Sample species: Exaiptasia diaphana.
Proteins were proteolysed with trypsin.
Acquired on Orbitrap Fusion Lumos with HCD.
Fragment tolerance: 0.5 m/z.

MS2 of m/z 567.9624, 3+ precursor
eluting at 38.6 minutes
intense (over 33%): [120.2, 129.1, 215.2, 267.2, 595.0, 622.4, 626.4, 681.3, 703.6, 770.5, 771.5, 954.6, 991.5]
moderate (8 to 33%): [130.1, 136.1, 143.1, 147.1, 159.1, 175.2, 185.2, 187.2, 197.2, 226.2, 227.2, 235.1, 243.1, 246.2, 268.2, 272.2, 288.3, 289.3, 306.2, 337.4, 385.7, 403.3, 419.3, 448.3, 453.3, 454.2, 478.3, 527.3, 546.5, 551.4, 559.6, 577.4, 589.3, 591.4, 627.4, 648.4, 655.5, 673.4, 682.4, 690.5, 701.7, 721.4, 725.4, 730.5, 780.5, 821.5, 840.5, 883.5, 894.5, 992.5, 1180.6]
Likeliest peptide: EIVGDPHALPPQIC[+57.0215]R - confident, 99%
PTMs: carbamidomethylation on C14; Mass error: -0.9 ppm; Cleavages seen: 9 of 14; Species: Exaiptasia diaphana; Precursor neutral mass: 1700.865 Da
Fragment matches: y1 at 175.2, y3 at 448.3, y5 at 673.4, y5(2+) at 337.4, y6 at 770.5, y7 at 883.5, y8 at 954.6, y9(2+) at 546.5, y10(2+) at 595.0, y13(2+) at 730.5, b2 at 243.1, y13-18(2+) at 721.4, a2 at 215.2, y6+i at 771.5